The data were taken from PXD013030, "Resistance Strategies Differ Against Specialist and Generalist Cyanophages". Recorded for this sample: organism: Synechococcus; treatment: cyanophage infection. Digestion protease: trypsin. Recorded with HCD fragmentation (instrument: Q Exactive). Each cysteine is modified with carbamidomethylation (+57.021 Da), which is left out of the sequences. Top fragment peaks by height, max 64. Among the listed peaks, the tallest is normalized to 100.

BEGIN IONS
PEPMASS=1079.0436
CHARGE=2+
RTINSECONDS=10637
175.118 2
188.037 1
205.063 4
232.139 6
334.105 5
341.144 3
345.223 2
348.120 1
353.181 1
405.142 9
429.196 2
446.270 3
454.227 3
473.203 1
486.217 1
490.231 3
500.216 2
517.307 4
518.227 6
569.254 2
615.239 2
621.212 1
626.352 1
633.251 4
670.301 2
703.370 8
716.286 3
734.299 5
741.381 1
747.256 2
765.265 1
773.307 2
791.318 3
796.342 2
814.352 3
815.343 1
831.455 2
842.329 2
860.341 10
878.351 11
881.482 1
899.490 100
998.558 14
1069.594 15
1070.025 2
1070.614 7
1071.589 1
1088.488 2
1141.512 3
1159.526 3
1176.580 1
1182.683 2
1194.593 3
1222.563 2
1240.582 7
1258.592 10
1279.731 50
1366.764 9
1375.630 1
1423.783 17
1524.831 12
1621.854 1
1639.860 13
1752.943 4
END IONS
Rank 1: GM[Oxidation]EALDTGSPIAVPVGEATLGR
How sure: confident, 99%
Competing matches: nothing close
Modified residues: oxidation on M2
Chemical formula: C91H153N25O33S
Mass error: -2.6 ppm
Explained intensity: 92%
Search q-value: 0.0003
Order taken from the database: G1-M2, P14-V15, G16-E17
Identified fragments:
mz,ion
899.49,y9
1279.73,y13
1423.78,y15
1069.59,y11
998.56,y10
1639.86,y17
1524.83,y16
878.35,b9
860.34,b9-H2O
1258.59,b13
405.14,b4
1366.76,y14
703.37,y7
1240.58,b13-H2O
518.23,b5
232.14,y2
734.30,b7
334.11,b3
205.06,b2
517.31,y5
633.25,b6
1752.94,y18
490.23,a5
814.35,b9-CH4SO
1159.53,b12
446.27,y4
791.32,b8
716.29,b7-H2O
454.23,b5-CH4SO
341.14,b4-CH4SO
1141.51,b12-H2O
1194.59,b13-CH4SO
1088.49,b11
345.22,y3
773.31,b8-H2O
615.24,b6-H2O
569.25,b6-CH4SO
670.30,b7-CH4SO
1182.68,y12
500.22,b5-H2O
175.12,y1
429.20,internal EALD
348.12,internal M[Oxidation]EA
1621.85,y17-H2O
881.48,y9-H2O